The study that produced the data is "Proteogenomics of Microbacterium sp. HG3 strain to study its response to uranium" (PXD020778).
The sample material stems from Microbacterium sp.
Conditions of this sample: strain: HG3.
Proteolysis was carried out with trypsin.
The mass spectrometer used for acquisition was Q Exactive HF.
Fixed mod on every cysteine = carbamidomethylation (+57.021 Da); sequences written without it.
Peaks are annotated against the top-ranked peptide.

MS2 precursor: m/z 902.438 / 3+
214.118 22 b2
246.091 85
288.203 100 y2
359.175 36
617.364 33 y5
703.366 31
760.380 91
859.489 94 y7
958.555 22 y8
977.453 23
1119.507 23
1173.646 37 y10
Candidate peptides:
1) VNSGYDYDTFAADLNTVLETLDLR	very likely
PTMs: none
Elemental formula: C119H181N29O43
Theoretical neutral mass: 2704.2868 Da
Share of listed intensity explained: 52%
Bonds covered: 6 of 23
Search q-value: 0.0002
Observed mass: 2704.292 Da